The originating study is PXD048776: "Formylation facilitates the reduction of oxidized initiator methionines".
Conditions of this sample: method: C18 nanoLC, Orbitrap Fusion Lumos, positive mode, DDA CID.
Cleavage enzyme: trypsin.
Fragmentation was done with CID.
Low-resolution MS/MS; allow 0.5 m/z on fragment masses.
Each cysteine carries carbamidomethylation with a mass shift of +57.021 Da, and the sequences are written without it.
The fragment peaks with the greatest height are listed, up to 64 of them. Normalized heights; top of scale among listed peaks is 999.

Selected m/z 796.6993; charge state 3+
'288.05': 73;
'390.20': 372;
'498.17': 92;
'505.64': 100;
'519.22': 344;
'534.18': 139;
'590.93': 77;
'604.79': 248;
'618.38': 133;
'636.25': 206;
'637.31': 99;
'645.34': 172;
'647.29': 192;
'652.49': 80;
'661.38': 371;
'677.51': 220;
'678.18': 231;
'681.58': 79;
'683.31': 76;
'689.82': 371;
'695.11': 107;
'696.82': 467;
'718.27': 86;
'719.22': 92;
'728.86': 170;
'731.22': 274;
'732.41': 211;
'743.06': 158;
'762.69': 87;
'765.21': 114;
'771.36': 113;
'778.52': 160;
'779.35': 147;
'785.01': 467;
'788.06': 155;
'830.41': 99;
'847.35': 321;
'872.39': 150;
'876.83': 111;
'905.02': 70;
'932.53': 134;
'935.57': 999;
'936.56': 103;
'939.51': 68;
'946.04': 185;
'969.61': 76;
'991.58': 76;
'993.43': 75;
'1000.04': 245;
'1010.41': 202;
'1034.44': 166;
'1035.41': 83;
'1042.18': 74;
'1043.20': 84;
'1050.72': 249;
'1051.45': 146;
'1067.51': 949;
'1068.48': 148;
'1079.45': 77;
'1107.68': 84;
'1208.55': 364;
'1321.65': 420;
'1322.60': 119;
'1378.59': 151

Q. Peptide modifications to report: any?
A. Yes. Modification(s): oxidation on M5 and oxidation on M9.

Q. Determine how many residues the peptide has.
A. Residues: 20.

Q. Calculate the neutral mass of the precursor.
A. 2387.076 Da, found by subtracting 1.00728 from the m/z and multiplying the difference by 3.

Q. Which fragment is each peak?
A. 288.05 = b_2; 390.20 = y_3; 498.17 = b_4; 519.22 = y_4; 590.93 = y_10(2+); 604.79 = b_10(2+); 618.38 = y_5; 645.34 = b_5; 652.49 = b_11-H2O(2+); 661.38 = b_11(2+); 689.82 = b_12(2+); 728.86 = y_12(2+); 732.41 = y_6 or b_6; 771.36 = b_13(2+); 778.52 = y_13(2+); 830.41 = y_7-NH3; 847.35 = y_7; 872.39 = y_15(2+); 932.53 = b_8; 935.57 = b_16(2+); 946.04 = y_16(2+); 1000.04 = b_17(2+); 1010.41 = y_8; 1034.44 = b_18-H2O(2+); 1042.18 = y_18-H2O(2+); 1051.45 = y_18(2+) or a_9; 1067.51 = y_9; 1068.48 = y_9 isotope; 1079.45 = b_9; 1107.68 = b_19(2+); 1208.55 = b_10; 1321.65 = b_11; 1322.60 = b_11 isotope; 1378.59 = b_12

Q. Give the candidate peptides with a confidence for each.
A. WTPIM[+15.9949]STVM[+15.9949]EIGYDNVESQR
Reliability: confident
Competing matches: n/a

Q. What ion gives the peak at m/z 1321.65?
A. Ion: b_11. m/z: 1321.65. Corresponds to the first 11 residues (WTPIMSTVMEI), charge 1+.

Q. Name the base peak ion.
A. That peak, m/z 935.57, is b_16(2+): the first 16 residues (WTPIMSTVMEIGYDNV), charge 2+.

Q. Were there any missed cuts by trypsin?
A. No, none.

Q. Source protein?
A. Maltoporin (lamB, Q8X5W7), residues 341 to 360.